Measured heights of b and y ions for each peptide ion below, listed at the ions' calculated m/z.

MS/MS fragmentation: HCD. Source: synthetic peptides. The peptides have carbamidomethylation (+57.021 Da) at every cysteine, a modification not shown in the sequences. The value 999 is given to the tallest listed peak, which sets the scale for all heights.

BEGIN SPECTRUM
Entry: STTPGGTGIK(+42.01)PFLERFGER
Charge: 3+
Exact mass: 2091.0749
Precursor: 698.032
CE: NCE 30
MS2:
Mz 952.505 Int 70 [y17 2+]
Mz 901.981 Int 999 [y16 2+]
Mz 853.455 Int 460 [y15 2+]
Mz 824.944 Int 240 [y14 2+]
Mz 796.433 Int 100 [y13 2+]
Mz 745.909 Int 190 [y12 2+]
Mz 717.399 Int 40 [y11 2+]
Mz 664.353 Int 10 [y5]
Mz 660.857 Int 80 [y10 2+]
Mz 575.804 Int 60 [y9 2+]
Mz 189.087 Int 30 [b2]
Mz 175.119 Int 40 [y1]
END SPECTRUM

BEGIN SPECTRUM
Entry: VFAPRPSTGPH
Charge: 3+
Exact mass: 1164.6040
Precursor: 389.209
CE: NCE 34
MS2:
Mz 919.474 Int 60 [y9]
Mz 848.437 Int 360 [y8]
Mz 751.385 Int 130 [y7]
Mz 595.283 Int 400 [y6]
Mz 533.775 Int 370 [y10 2+]
Mz 498.231 Int 30 [y5]
Mz 460.241 Int 999 [y9 2+]
Mz 424.722 Int 949 [y8 2+]
Mz 411.199 Int 100 [y4]
Mz 310.151 Int 180 [y3]
Mz 298.145 Int 40 [y6 2+]
Mz 253.130 Int 440 [y2]
Mz 247.144 Int 330 [b2]
Mz 156.077 Int 719 [y1]
END SPECTRUM

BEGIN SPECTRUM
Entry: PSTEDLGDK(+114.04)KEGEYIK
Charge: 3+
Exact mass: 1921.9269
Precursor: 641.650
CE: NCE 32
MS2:
Mz 1280.648 Int 250 [y10]
Mz 1108.600 Int 120 [y8]
Mz 913.444 Int 999 [y15 2+]
Mz 869.928 Int 779 [y14 2+]
Mz 866.462 Int 270 [y7]
Mz 832.376 Int 200 [b14 2+]
Mz 819.404 Int 370 [y13 2+]
Mz 815.342 Int 230 [b8]
Mz 754.883 Int 410 [y12 2+]
Mz 738.367 Int 370 [y6]
Mz 697.370 Int 559 [y11 2+]
Mz 643.293 Int 160 [b6]
Mz 640.828 Int 330 [y10 2+]
Mz 612.317 Int 100 [y9 2+]
Mz 609.324 Int 270 [y5]
Mz 554.803 Int 579 [y8 2+]
Mz 530.209 Int 320 [b5]
Mz 433.735 Int 80 [y7 2+]
Mz 423.260 Int 240 [y3]
Mz 415.182 Int 130 [b4]
Mz 286.140 Int 90 [b3]
Mz 260.197 Int 280 [y2]
Mz 185.092 Int 609 [b2]
Mz 147.113 Int 779 [y1]
END SPECTRUM

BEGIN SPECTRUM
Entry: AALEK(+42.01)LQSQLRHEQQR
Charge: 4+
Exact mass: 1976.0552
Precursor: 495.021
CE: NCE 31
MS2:
Mz 861.456 Int 320 [y13 2+]
Mz 853.439 Int 40 [y6]
Mz 796.934 Int 569 [y12 2+]
Mz 711.882 Int 999 [y11 2+]
Mz 697.338 Int 40 [y5]
Mz 655.340 Int 989 [y10 2+]
Mz 636.013 Int 60 [y15 3+]
Mz 612.334 Int 290 [y14 3+]
Mz 591.310 Int 779 [y9 2+]
Mz 574.640 Int 140 [y13 3+]
Mz 560.279 Int 30 [y4]
Mz 555.314 Int 40 [b5]
Mz 547.794 Int 130 [y8 2+]
Mz 531.625 Int 350 [y12 3+]
Mz 483.765 Int 110 [y7 2+]
Mz 474.924 Int 90 [y11 3+]
Mz 437.229 Int 30 [y10 3+]
Mz 431.236 Int 100 [y3]
Mz 427.223 Int 60 [y6 2+]
Mz 394.543 Int 30 [y9 3+]
Mz 385.208 Int 10 [b4]
Mz 349.172 Int 10 [y5 2+]
Mz 256.166 Int 60 [b3]
Mz 175.119 Int 30 [y1]
Mz 143.081 Int 210 [b2]
END SPECTRUM

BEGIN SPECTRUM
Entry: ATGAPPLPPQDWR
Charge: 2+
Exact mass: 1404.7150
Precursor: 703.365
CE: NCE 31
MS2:
Mz 1233.637 Int 20 [y11]
Mz 1105.579 Int 549 [y9]
Mz 1008.526 Int 330 [y8]
Mz 911.473 Int 60 [y7]
Mz 798.389 Int 589 [y6]
Mz 701.337 Int 50 [y5]
Mz 608.340 Int 60 [b7]
Mz 553.293 Int 999 [y9 2+]
Mz 504.767 Int 40 [y8 2+]
Mz 399.698 Int 200 [y6 2+]
Mz 398.203 Int 20 [b5]
Mz 361.198 Int 430 [y2]
Mz 301.151 Int 80 [b4]
Mz 230.114 Int 110 [b3]
Mz 175.119 Int 80 [y1]
Mz 173.092 Int 40 [b2]
END SPECTRUM

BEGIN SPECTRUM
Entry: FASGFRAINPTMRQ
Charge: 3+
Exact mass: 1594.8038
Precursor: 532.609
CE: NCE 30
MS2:
Mz 964.500 Int 20 [b9]
Mz 850.457 Int 20 [b8]
Mz 737.373 Int 10 [b7]
Mz 725.375 Int 230 [b13 2+]
Mz 724.875 Int 350 [y13 2+]
Mz 689.356 Int 999 [y12 2+]
Mz 645.840 Int 120 [y11 2+]
Mz 632.318 Int 120 [y5]
Mz 617.330 Int 40 [y10 2+]
Mz 543.795 Int 10 [y9 2+]
Mz 535.266 Int 40 [y4]
Mz 434.218 Int 30 [y3]
Mz 316.663 Int 70 [y5 2+]
Mz 306.145 Int 10 [b3]
Mz 219.113 Int 160 [b2]
Mz 147.076 Int 150 [y1]
END SPECTRUM

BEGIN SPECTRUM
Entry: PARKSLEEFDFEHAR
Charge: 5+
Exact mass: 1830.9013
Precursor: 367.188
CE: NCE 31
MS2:
Mz 782.452 Int 30 [b7]
Mz 774.353 Int 170 [y6]
Mz 659.326 Int 220 [y5]
Mz 653.409 Int 30 [b6]
Mz 540.325 Int 60 [b5]
Mz 529.785 Int 20 [b9 2+]
Mz 512.258 Int 749 [y4]
Mz 461.214 Int 140 [y7 2+]
Mz 456.251 Int 160 [b8 2+]
Mz 453.293 Int 50 [b4]
Mz 391.730 Int 190 [b7 2+]
Mz 387.680 Int 629 [y6 2+]
Mz 383.215 Int 999 [y3]
Mz 330.167 Int 450 [y5 2+]
Mz 327.208 Int 160 [b6 2+]
Mz 325.198 Int 90 [b3]
Mz 307.812 Int 10 [y7 3+]
Mz 304.503 Int 30 [b8 3+]
Mz 270.666 Int 60 [b5 2+]
Mz 261.489 Int 20 [b7 3+]
Mz 256.632 Int 90 [y4 2+]
Mz 246.156 Int 609 [y2]
Mz 227.150 Int 20 [b4 2+]
Mz 192.111 Int 300 [y3 2+]
Mz 175.119 Int 350 [y1]
Mz 169.097 Int 30 [b2]
END SPECTRUM

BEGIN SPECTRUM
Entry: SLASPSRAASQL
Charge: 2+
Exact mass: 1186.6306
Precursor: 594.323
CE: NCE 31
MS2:
Mz 987.522 Int 719 [y10]
Mz 928.485 Int 130 [b10]
Mz 916.485 Int 509 [y9]
Mz 841.453 Int 120 [b9]
Mz 829.453 Int 999 [y8]
Mz 732.400 Int 80 [y7]
Mz 415.230 Int 130 [y8 2+]
Mz 359.193 Int 70 [b4]
Mz 347.193 Int 40 [y3]
Mz 272.160 Int 280 [b3]
Mz 201.123 Int 639 [b2]
Mz 132.102 Int 90 [y1]
END SPECTRUM

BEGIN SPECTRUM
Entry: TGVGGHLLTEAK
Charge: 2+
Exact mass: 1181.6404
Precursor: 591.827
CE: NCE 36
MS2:
Mz 1081.600 Int 40 [y11]
Mz 1036.542 Int 50 [b11]
Mz 1024.579 Int 90 [y10]
Mz 965.505 Int 140 [b10]
Mz 925.510 Int 749 [y9]
Mz 868.489 Int 170 [y8]
Mz 836.462 Int 90 [b9]
Mz 811.467 Int 170 [y7]
Mz 735.415 Int 210 [b8]
Mz 674.408 Int 410 [y6]
Mz 622.331 Int 330 [b7]
Mz 561.324 Int 559 [y5]
Mz 541.304 Int 210 [y11 2+]
Mz 512.793 Int 250 [y10 2+]
Mz 509.247 Int 210 [b6]
Mz 463.259 Int 519 [y9 2+]
Mz 448.240 Int 400 [y4]
Mz 434.748 Int 100 [y8 2+]
Mz 406.237 Int 220 [y7 2+]
Mz 372.188 Int 20 [b5]
Mz 347.193 Int 110 [y3]
Mz 315.166 Int 30 [b4]
Mz 258.145 Int 90 [b3]
Mz 218.150 Int 999 [y2]
Mz 159.076 Int 529 [b2]
Mz 147.113 Int 549 [y1]
END SPECTRUM

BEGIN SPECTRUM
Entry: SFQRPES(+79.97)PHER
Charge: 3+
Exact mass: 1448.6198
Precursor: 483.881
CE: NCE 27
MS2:
Mz 931.367 Int 120 [y7]
Mz 745.363 Int 180 [b6]
Mz 681.801 Int 340 [y10 2+]
Mz 608.267 Int 999 [y9 2+]
Mz 544.238 Int 789 [y8 2+]
Mz 538.273 Int 490 [y4]
Mz 519.267 Int 290 [b4]
Mz 466.187 Int 210 [y7 2+]
Mz 441.220 Int 310 [y3]
Mz 373.185 Int 160 [b6 2+]
Mz 363.166 Int 70 [b3]
Mz 353.139 Int 50 [y5 2+]
Mz 269.640 Int 949 [y4 2+]
Mz 260.137 Int 100 [b4 2+]
Mz 235.108 Int 689 [b2]
Mz 221.114 Int 140 [y3 2+]
Mz 175.119 Int 370 [y1]
END SPECTRUM